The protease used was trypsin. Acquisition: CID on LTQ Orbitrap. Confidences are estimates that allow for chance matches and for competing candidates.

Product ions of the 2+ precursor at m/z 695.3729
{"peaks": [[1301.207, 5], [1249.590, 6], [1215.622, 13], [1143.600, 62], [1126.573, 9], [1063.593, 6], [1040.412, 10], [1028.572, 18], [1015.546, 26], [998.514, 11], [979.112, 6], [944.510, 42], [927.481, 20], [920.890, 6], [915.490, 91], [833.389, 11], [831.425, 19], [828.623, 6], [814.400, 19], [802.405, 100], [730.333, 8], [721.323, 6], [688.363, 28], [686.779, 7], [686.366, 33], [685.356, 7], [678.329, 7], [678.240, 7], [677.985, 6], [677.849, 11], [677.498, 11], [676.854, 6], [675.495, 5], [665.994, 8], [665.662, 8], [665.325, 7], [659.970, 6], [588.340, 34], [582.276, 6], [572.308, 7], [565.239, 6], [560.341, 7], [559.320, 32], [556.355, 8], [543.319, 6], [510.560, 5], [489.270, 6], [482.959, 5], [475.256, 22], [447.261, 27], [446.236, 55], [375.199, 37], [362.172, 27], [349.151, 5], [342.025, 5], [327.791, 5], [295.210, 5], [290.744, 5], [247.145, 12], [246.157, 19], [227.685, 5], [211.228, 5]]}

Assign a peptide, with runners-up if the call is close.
{"VFDILNEIAEAR": 0.99}

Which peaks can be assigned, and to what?
802.405 is y7 | 915.490 is y8 | 1143.600 is y10 | 446.236 is y4 | 944.510 is b8 | 375.199 is y3 | 588.340 is b5 | 686.366 is precursor-H2O++ | 559.320 is y5 | 688.363 is y6 | 362.172 is b3 | 447.261 is a4 | 1015.546 is b9 | 475.256 is b4 | 927.481 is b8-NH3 | 831.425 is b7 | 814.400 is b7-NH3 | 246.157 is y2 | 1028.572 is y9 | 1215.622 is b11 | 247.145 is b2 | 998.514 is b9-NH3 | 1126.573 is b10-H2O | 572.308 is y10++ | 685.356 is b6-NH3 | 560.341 is a5 | 489.270 is int(FDIL)

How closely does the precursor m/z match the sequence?
A theoretical m/z of 695.3723 puts the error at +0.9 ppm.